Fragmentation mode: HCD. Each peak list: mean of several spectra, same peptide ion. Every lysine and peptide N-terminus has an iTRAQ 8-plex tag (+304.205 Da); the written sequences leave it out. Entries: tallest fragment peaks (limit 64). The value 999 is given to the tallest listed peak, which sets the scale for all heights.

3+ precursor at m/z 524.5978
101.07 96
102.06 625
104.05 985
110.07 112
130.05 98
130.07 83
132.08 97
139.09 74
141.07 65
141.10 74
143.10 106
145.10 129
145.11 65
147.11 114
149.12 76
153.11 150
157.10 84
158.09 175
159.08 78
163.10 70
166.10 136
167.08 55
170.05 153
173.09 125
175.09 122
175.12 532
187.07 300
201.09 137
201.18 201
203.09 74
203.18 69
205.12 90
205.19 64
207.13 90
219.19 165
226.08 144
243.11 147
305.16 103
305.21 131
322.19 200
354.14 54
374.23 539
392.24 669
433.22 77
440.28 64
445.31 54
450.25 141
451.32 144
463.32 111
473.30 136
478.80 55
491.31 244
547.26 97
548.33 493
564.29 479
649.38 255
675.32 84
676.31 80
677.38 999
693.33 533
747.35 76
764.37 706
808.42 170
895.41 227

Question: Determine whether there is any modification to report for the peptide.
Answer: No, none.

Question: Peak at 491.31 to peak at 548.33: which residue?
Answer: The observed gap, 57.02, agrees with the residue mass of glycine (G), 57.02.

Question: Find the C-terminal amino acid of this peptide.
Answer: Arginine [R].

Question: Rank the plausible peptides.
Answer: SVGEMAENQFR (near certain)

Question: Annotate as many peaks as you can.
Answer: imm Q (101.07) | imm E (102.06) | imm M (104.05) | VG internal (157.10) | y1-17 (158.09) | GE-28 internal (159.08) | AE-28 internal (173.09) | MA-28 internal (175.09) | y1 (175.12) | GE internal (187.07) | AE internal (201.09) | MA internal (203.09) | NQ internal (243.11) | y2-17 (305.16) | whole tag (305.21) | y2 (322.19) | b1 (392.24) | y3-17 (433.22) | y3 (450.25) | a2 (463.32) | b2-18 (473.30) | b2 (491.31) | y4-17 (547.26) | b3 (548.33) | y4 (564.29) | a4 (649.38) | y5-18 (675.32) | b4 (677.38) | y5 (693.33) | y6-17 (747.35) | y6 (764.37) | b5 (808.42) | y7 (895.41)